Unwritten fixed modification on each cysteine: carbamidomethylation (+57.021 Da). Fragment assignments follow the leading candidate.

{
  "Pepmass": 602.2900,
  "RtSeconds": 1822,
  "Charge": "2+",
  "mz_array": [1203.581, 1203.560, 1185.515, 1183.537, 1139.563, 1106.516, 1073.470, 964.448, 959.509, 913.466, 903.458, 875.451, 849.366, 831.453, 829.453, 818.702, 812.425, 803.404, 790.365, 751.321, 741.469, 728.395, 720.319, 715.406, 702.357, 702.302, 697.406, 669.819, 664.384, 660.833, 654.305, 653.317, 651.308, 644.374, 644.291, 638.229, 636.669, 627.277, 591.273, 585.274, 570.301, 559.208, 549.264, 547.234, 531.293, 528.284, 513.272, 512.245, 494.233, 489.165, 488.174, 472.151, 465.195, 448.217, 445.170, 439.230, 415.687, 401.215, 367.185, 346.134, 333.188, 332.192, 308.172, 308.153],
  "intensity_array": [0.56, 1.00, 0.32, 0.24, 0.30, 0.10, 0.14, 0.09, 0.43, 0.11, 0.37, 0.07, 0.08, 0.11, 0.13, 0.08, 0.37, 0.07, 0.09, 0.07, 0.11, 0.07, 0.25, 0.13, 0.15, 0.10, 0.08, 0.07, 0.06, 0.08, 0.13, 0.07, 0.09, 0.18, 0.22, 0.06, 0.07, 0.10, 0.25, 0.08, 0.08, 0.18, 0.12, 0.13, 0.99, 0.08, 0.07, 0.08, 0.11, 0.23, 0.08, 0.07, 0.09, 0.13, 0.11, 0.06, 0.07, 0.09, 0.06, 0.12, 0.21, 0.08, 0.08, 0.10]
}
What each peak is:
* 1203.56 = parent
* 531.29 = y(4)
* 959.51 = y(8)
* 812.43 = y(7)
* 489.17 = b(4)
* 333.19 = y(2)
* 644.37 = y(5)
* 715.41 = y(6)
* 445.17 = internal-EFN[Ammonia-loss]A
* 697.41 = y(6)-H2O
Best match: DEFN[Ammonia-loss]ALPTWK (prob. 70%)
Observed mass: 1202.565 Da

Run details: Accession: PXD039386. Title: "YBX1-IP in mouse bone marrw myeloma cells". Sample organism: Mus musculus. Sample conditions: material: bone marrow myeloma cells; treatment: immunoprecipitation with anti-YBX1 antibody; extract: YBX1 immunoprecipitate, in-gel trypsin digest. Protein cleavage by trypsin. Spectra were acquired by CID fragmentation; the instrument was Q Exactive HF.